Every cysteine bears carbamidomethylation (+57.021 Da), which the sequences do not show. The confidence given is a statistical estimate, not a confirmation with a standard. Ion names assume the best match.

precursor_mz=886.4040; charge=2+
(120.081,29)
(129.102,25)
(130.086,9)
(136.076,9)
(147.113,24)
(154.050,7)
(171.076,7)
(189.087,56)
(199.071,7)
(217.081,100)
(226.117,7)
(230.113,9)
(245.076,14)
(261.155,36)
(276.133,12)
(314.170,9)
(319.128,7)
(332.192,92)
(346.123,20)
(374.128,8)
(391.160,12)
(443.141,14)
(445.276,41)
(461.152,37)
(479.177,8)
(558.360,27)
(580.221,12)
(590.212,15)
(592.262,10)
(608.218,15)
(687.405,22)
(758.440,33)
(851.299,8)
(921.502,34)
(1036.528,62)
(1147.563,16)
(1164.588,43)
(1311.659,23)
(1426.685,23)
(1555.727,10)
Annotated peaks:
mz,ion
147.113,y1
261.155,y2
332.192,y3
445.276,y4
558.360,y5
687.405,y6
758.440,y7
921.502,y8
1036.528,y9
1164.588,y10
1311.659,y11
1426.685,y12
1555.727,y13
217.081,b2
346.123,b3
461.152,b4
608.218,b5
851.299,b7
129.102,y1-H2O
130.086,y1-NH3
1147.563,y10-NH3
199.071,b2-H2O
443.141,b4-H2O
590.212,b5-H2O
189.087,a2
580.221,a5
245.076,int ED
276.133,int FQ
314.170,int AEL
391.160,int DFQ
479.177,int DYAE
120.081,immonium F
136.076,immonium Y
Hits:
1) SEEDFQDYAELIANK	secure
Modifications: none
Error: -0.8 ppm
Explained intensity: 94%
Bond coverage: 13 of 14
Precursor neutral mass: 1770.793 Da
Residues whose order the peaks leave open: S1-E2

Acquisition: Origin (species): Marchantia polymorpha. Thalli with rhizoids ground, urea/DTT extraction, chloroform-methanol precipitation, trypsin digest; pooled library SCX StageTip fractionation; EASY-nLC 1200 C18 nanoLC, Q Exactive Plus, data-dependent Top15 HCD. Conditions of this sample: run type: fraction series; material: thallus with rhizoids; pooled conditions: Tak-1, Tak-2, Mpfer-1, Mpmri-1; extract: strong cation exchange fractionation; fraction: SCX fraction 5. Protease: trypsin. Fragmentation was carried out by HCD, with Q Exactive Plus as the instrument.